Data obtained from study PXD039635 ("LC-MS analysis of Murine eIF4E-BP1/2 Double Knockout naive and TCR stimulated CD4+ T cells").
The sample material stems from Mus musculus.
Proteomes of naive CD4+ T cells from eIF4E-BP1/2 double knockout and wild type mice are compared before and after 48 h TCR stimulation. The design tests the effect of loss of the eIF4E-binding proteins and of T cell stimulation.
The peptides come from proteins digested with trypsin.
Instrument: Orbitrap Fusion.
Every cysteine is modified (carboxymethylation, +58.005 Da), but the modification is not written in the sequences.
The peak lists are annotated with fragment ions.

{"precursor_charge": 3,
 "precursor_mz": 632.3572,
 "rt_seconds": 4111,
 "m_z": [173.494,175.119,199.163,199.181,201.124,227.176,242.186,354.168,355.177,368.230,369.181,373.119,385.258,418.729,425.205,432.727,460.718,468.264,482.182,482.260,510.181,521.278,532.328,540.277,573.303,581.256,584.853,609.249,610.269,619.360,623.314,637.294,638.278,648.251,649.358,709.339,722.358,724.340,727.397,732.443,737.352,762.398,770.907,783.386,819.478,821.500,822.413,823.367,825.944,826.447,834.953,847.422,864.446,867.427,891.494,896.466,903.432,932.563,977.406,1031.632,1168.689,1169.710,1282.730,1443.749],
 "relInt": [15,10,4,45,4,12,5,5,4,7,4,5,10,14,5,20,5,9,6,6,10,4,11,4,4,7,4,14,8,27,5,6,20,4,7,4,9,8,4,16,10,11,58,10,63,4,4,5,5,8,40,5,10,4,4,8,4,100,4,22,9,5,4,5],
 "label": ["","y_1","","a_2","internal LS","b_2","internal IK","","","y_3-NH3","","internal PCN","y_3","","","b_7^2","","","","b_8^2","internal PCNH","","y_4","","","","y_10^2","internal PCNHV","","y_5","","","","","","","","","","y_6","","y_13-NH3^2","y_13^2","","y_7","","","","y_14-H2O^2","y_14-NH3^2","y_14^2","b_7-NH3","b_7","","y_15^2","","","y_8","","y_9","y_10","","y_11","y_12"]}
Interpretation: IIKPCNHVLSLSFPIR
Reliability: 99%
Mods: only the fixed ones
Elemental formula: C87H143N23O22S
Monoisotopic mass: 1894.0499 Da
Matched intensity: 71%
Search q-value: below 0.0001
Protein match: Glutamate dehydrogenase 1, mitochondrial (Glud1, P26443)
Residues: 108-123
Neutral mass: 1894.050 Da
Residues the ladder does not order: P14-I15